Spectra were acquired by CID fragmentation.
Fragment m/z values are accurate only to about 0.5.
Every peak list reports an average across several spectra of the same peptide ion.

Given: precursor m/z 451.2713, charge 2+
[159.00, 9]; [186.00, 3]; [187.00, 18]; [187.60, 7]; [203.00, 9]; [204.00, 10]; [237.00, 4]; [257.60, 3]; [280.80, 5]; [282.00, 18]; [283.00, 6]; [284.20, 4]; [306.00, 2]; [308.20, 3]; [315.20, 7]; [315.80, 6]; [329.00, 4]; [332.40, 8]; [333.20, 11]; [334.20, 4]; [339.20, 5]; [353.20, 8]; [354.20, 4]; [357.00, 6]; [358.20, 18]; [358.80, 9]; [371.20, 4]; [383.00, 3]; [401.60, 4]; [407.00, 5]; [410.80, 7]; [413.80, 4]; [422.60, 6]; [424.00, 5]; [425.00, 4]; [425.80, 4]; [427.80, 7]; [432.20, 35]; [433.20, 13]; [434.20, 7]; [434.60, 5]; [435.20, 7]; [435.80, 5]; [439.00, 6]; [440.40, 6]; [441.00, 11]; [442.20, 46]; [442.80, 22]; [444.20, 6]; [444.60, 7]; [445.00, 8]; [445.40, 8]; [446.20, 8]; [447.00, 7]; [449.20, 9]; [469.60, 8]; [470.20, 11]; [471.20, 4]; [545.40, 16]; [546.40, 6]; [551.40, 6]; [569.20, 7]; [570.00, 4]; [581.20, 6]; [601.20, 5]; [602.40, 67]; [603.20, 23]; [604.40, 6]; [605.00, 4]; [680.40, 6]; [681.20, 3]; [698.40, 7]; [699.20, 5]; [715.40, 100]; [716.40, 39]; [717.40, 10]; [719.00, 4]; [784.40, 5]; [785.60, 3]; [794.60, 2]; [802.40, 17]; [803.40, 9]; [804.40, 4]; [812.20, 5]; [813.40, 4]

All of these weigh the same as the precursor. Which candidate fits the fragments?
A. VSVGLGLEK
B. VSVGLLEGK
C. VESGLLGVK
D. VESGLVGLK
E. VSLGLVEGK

(E)
The b and y ion matches total 7 for A, 11 for B, 3 for C, 3 for D and 14 for E.

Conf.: 0.99
Peaks accounted for:
159.00: a2
187.00: b2
204.00: y2
282.00: b3-H2O
333.20: y3
339.20: b4-H2O
358.20: y7++
432.20: y4
433.20: y4 isotope
442.20: precursor-H2O++
470.20: b5
471.20: b5 isotope
545.40: y5
546.40: y5 isotope
551.40: b6-H2O
569.20: b6
602.40: y6
680.40: b7-H2O
715.40: y7
716.40: y7 isotope
784.40: y8-H2O
785.60: y8-H2O isotope
802.40: y8
803.40: y8 isotope